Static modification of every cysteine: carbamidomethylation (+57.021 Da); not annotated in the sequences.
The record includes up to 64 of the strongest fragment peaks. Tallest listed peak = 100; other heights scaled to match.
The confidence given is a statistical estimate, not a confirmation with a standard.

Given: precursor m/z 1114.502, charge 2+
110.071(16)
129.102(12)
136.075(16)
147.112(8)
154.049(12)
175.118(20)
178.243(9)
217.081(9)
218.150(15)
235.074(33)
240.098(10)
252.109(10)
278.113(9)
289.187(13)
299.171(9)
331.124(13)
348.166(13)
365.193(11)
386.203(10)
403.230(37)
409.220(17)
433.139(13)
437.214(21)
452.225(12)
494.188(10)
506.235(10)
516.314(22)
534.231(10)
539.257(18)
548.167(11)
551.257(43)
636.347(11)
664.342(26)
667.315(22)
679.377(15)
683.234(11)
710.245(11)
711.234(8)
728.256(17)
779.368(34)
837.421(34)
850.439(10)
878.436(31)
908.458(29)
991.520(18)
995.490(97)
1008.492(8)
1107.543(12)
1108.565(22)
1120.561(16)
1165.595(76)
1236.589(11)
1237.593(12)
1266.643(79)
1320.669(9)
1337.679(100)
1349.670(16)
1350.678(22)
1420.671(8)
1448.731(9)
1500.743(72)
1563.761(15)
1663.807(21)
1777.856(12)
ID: SM[Oxidation]SENYYATGLSAGIQSSW[Trp->Kynurenin]R
Confidence: 0.45
Also possible: SM[Oxidation]SENYYATGISAGIQSSW[Trp->Kynurenin]R [0.45]
I/L variants: identical fragment masses.
Measured neutral mass: 2226.989 Da
Identified fragments (first sequence):
1337.679,y13
995.490,y9
1266.643,y12
1165.595,y11
1500.743,y14
837.421,y7
235.074,b2
908.458,y8
667.315,y5
1108.565,y10
1663.807,y15
175.118,y1
539.257,y4
728.256,b6
136.075,imm Y
433.139,b4-H2O
331.124,internal SEN
348.166,y2-NH3
452.225,y3
1777.856,y16
548.167,b5-NH3
710.245,b6-H2O
365.193,y2
386.203,internal GIQS
494.188,internal SENY
299.171,internal GIQ
217.081,internal SE
278.113,internal NY
711.234,b6-NH3

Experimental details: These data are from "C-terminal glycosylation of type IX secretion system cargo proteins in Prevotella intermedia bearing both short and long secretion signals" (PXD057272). organism=Prevotella intermedia ATCC 25611 = DSM 20706. Recorded for this sample: strain: ATCC 25611; medium: brain-heart infusion and tryptic soy broth with hemin, vitamin K and cysteine; time: 24 h growth. Proteins were subjected to digestion with trypsin. Instrument = Orbitrap Fusion Lumos.